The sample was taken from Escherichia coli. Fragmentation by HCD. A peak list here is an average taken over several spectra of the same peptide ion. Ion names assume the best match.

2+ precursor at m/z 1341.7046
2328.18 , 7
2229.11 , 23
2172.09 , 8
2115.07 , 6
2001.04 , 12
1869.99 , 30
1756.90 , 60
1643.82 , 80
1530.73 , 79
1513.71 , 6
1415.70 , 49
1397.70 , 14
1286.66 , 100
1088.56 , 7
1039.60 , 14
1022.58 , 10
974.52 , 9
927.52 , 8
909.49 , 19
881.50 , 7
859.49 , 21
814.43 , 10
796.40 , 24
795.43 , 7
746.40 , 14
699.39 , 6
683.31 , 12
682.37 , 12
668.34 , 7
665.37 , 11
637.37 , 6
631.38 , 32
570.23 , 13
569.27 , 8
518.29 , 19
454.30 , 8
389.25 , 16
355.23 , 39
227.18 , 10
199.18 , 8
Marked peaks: y(3) at 389.25, y(4) at 518.29, y(5) at 631.38, y(6) at 746.40, y(7) at 859.49, y(8) at 974.52, y(9) at 1088.56, y(11) at 1286.66, y(12) at 1415.70, y(13) at 1530.73, y(14) at 1643.82, y(15) at 1756.90, y(16) at 1869.99, y(17) at 2001.04, y(18) at 2115.07, y(19) at 2172.09, y(20) at 2229.11, y(21) at 2328.18, b(2) at 227.18, b(3) at 355.23, b(4) at 454.30, b(10) at 1039.60, y(12)-18 at 1397.70, y(13)-17 at 1513.71, b(7)-17 at 665.37, b(8)-17 at 796.40, b(9)-17 at 909.49, b(10)-17 at 1022.58, a(2) at 199.18
Peptide call: LLQVGGNMLLLDEPTNDLDIETLR, probability 0.99
Theoretical neutral mass: 2681.3946 Da | Intensity explained: 88% | Order taken from the database: P14-T15, T22-R24